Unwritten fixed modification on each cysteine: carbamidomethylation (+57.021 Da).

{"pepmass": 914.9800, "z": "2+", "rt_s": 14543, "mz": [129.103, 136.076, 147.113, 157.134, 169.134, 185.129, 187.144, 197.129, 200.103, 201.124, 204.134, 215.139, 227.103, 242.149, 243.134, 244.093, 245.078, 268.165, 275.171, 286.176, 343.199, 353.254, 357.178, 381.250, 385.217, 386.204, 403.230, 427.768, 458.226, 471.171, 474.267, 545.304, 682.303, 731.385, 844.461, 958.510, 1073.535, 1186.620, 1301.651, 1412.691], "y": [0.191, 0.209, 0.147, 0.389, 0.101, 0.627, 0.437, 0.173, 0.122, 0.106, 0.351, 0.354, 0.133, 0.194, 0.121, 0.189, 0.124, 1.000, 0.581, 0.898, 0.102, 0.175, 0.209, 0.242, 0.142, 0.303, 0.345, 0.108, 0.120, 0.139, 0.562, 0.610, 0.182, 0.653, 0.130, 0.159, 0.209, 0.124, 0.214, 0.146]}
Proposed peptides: {"ALTLQDLDNIWAAQAGK at M+1": "80%", "ALTLQ(deam)DLDNIWAAQAGK": "10%"}
A deamidated peptide is hard to tell from a heavier isotope of the unmodified one.
Measured neutral mass: 1827.945 Da (M+1 peak)
Marked peaks, taking the likeliest candidate: 147.113 = y1, 204.134 = y2, 275.171 = y3, 403.230 = y4, 474.267 = y5, 545.304 = y6, 731.385 = y7, 844.461 = y8, 958.510 = y9, 1073.535 = y10, 1186.620 = y11, 1301.651 = y12, 185.129 = b2, 286.176 = b3, 129.103 = y1-H2O, 385.217 = y4-H2O, 386.204 = y4-NH3, 1412.691 = y13-NH3, 268.165 = b3-H2O, 381.250 = b4-H2O, 157.134 = a2, 187.144 = int LT-CO, 197.129 = int LT-H2O, 200.103 = int AQ, 215.139 = int LT, 242.149 = int LQ, 244.093 = int QD, 343.199 = int TLQ, 357.178 = int LQD, 458.226 = int TLQD

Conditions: Organism: Homo sapiens. Proteolysis was carried out with trypsin. Ions fragmented via HCD.